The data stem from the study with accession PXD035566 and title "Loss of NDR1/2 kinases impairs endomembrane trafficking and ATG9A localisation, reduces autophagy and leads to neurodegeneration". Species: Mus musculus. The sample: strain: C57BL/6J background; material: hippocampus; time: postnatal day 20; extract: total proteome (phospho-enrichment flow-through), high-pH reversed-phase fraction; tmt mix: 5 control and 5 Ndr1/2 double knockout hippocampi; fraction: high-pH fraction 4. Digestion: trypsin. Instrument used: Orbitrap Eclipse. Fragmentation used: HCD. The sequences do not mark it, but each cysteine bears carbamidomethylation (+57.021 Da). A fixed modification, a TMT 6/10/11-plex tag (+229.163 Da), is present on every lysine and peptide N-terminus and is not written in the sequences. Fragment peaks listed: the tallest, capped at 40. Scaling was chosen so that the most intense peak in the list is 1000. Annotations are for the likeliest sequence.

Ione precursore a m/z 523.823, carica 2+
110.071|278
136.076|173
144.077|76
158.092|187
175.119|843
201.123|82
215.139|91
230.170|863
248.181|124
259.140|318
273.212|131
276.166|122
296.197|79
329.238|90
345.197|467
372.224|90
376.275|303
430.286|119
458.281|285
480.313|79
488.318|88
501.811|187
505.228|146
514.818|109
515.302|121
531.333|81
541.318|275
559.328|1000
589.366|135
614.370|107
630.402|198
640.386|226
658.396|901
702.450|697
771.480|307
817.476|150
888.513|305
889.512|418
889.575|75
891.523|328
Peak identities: 175.119 is y(1)+ | 276.166 is y(2)+ | 488.318 is y(4)+ | 589.366 is y(5)+ | 702.450 is y(6)+ | 345.197 is b(1)+ | 458.281 is b(2)+ | 559.328 is b(3)+ | 658.396 is b(4)+ | 771.480 is b(5)+ | 158.092 is y(1)-NH3+ | 259.140 is y(2)-NH3+ | 372.224 is y(3)-NH3+ | 541.318 is b(3)-H2O+ | 640.386 is b(4)-H2O+ | 430.286 is a(2)+ | 531.333 is a(3)+ | 630.402 is a(4)+ | 514.818 is p-H2O++ | 201.123 is int TV | 215.139 is int LT | 230.170 is tag ion
Candidates, best first:
#1 DLTVITR (near certain, 99%)
Mods: only the fixed ones
Formula: C43[13C]4H84N11[15N]O14
Explained intensity: 70%
Protein: Netrin receptor DCC (Dcc, P70211)
Position in protein: 950-956
Protein's organism: Mus musculus
Neutral mass: 1045.631 Da
Stretches of unproven order: none